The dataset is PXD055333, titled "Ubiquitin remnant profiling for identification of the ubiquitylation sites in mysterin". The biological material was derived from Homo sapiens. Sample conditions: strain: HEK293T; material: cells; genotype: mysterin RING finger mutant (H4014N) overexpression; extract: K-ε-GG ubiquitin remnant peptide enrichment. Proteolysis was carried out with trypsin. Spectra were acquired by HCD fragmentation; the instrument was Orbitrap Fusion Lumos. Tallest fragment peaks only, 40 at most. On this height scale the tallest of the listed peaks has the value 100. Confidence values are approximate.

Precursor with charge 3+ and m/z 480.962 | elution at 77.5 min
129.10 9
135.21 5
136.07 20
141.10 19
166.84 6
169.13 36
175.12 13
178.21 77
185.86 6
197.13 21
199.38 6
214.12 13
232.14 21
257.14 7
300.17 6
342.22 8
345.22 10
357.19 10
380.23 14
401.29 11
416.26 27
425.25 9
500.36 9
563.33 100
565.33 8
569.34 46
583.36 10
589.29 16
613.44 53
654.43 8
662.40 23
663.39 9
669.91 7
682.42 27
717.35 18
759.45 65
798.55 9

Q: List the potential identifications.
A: {"GGK[GG]VLIPVFALGR": "almost certain, 99%"}

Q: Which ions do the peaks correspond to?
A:
169.13: int(PV-CO)
175.12: y1
197.13: int(PV)
232.14: y2
300.17: int(GK[GG])
345.22: y3
357.19: b3
380.23: y7++
416.26: y4
563.33: y5
569.34: b5
654.43: a6
662.40: y6
682.42: b6
759.45: y7

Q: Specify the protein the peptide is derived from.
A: Integrator complex subunit 11 (INTS11, Q5TA45), residues 232 to 244.

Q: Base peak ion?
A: The ion at m/z 563.33 is y5, corresponding to the last 5 residues (FALGR), charge 1+.